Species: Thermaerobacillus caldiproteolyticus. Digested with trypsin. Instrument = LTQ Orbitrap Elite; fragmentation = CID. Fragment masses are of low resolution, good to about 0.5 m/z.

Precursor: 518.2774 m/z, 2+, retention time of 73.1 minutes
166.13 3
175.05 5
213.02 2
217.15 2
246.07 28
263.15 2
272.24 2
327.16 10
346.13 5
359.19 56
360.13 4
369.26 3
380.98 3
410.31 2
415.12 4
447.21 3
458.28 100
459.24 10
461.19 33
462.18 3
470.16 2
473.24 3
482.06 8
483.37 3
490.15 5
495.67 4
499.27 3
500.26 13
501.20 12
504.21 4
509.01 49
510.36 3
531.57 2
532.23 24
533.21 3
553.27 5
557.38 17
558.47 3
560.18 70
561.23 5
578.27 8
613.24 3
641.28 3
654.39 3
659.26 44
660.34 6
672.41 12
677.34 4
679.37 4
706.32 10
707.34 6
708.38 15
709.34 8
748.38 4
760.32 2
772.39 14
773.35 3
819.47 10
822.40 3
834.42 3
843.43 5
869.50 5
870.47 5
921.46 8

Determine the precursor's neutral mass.
By the relation M = (m/z − 1.00728) × 2, M is 1034.540 Da.

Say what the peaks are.
y(1) +R: 175.05
y(2) +A: 246.07
y(3) +I: 359.19
y(4) +V: 458.28
y(5) +V: 557.38
y(6) +D: 672.41
y(7) +F: 819.47
b(2) +ES: 217.15
b(5) +FDV: 578.27
b(6) +V: 677.34
y(6)-H2O: 654.39
b(3)-H2O: 346.13
b(4)-H2O: 461.19
b(5)-H2O: 560.18
b(6)-H2O: 659.26
b(7)-H2O: 772.39
b(8)-H2O: 843.43
precursor-H2O++: 509.01
y(3) isotope: 360.13
y(4) isotope: 459.24
b(4)-H2O isotope: 462.18
y(5) isotope: 558.47
b(5)-H2O isotope: 561.23
b(6)-H2O isotope: 660.34
b(7)-H2O isotope: 773.35

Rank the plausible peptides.
#1 ESFDVVIAR	high, 99%

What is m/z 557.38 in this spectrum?
m/z 557.38, ion y(5), the last 5 residues (VVIAR), charge 1+.

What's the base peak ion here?
m/z: 458.28 | Ion: y(4) | Description: the last 4 residues (VIAR), charge 1+